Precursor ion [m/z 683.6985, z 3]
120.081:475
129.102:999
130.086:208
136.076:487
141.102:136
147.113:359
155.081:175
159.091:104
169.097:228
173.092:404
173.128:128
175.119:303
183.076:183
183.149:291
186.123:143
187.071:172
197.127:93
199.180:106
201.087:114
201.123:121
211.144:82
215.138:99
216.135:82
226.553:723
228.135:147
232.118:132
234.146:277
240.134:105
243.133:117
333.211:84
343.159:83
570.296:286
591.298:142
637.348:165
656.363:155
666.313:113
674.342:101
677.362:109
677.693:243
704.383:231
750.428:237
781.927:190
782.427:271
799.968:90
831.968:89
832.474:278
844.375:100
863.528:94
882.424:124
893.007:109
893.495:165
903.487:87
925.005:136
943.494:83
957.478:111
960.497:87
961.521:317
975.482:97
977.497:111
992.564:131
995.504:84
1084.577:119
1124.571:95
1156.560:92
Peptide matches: {"EAGESLKM[+15.9949]LIEKIEEVSK": "99%"}
Elemental formula: C88H153N21O32S
Error: +1.2 ppm
Intensity explained: 38%
Cleavages seen: 10 of 17
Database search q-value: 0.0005
Protein's organism: Fervidobacterium pennivorans
Ions assigned:
* 147.113 = y1
* 234.146 = y2
* 333.211 = y3
* 591.298 = y5
* 704.383 = y6
* 832.474 = y7
* 961.521 = y8
* 831.968 = y14²⁺
* 925.005 = y16²⁺
* 201.087 = b2
* 975.482 = b9
* 129.102 = y1-H2O
* 130.086 = y1-NH3
* 216.135 = y2-H2O
* 799.968 = y14-CH4SO²⁺
* 893.007 = y16-CH4SO²⁺
* 183.076 = b2-H2O
* 957.478 = b9-H2O
* 173.092 = a2
* 677.693 = parent-H2O³⁺

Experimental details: Sample species: Fervidobacterium pennivorans DSM 9078. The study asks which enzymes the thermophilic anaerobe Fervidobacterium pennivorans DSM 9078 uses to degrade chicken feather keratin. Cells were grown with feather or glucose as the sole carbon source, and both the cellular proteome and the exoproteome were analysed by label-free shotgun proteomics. Experimental condition: strain: DSM 9078; genome: CP003260. Cleavage enzyme: trypsin. The measurements were made on Orbitrap Exploris 480.